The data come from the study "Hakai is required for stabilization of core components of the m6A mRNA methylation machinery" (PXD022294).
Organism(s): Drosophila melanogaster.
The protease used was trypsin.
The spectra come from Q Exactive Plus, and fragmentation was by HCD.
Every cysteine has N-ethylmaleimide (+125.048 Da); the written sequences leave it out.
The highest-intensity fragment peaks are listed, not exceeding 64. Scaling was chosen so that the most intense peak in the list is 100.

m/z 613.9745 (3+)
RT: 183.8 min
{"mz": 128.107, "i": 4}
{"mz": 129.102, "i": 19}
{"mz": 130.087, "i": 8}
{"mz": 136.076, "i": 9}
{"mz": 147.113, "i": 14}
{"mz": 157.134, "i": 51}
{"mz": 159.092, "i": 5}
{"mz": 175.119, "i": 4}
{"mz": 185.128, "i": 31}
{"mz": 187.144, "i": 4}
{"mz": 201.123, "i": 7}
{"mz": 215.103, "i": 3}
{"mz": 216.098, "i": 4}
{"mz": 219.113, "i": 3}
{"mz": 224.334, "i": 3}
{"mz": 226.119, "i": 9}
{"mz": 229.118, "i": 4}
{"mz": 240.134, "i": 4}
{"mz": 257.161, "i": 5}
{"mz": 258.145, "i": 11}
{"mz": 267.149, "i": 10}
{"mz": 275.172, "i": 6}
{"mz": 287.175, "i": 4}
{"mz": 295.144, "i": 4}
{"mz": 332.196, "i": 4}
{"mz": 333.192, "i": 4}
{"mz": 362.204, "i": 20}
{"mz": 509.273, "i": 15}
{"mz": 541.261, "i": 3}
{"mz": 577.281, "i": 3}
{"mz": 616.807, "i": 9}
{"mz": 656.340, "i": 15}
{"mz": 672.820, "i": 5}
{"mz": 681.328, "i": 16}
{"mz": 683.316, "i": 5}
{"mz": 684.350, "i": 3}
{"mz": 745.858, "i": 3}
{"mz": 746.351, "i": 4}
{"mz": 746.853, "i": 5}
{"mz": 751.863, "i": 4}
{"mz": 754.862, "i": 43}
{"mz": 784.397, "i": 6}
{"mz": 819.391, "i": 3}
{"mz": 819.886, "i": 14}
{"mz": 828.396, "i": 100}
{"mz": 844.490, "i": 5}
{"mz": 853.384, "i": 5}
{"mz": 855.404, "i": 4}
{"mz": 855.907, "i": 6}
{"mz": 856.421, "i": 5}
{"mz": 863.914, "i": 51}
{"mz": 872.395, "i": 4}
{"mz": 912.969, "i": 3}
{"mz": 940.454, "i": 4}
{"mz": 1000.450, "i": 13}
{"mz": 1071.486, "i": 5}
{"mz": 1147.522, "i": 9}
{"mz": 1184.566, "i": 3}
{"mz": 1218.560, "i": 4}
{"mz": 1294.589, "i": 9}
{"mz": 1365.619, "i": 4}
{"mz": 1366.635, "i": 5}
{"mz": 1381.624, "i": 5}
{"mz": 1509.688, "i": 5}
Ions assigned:
- y1-H2O, 129.102
- y1-NH3, 130.087
- imm. Y, 136.076
- y1, 147.113
- a2, 157.134
- b2, 185.128
- SQ internal, 216.098
- AF internal, 219.113
- y2-H2O, 257.161
- y2-NH3, 258.145
- FF-CO internal, 267.149
- y2, 275.172
- FF internal, 295.144
- b3, 332.196
- y3, 362.204
- y4, 509.273
- y9^2, 616.807
- y5, 656.340
- y10-NH3^2, 672.820
- y10^2, 681.328
- y11-H2O^2, 745.858
- y11-NH3^2, 746.351
- y11-NH3^2 iso1, 746.853
- y11^2, 754.862
- y6, 784.397
- y12-H2O^2, 819.391
- y12-NH3^2, 819.886
- y12^2, 828.396
- y13-NH3^2, 855.404
- y13-NH3^2 iso1, 855.907
- y13^2, 863.914
- b9, 1184.566
Candidate sequences:
1. LAFFEREYQFFSQK [very high, 99%]
Mods: none
Precursor mass error: +1.4 ppm
Cleavages seen: 11 of 13
Source protein: Intermembrane lipid transfer protein Vps13 (Vps13, A1Z713)
Protein's organism: Drosophila melanogaster
Neutral mass: 1838.902 Da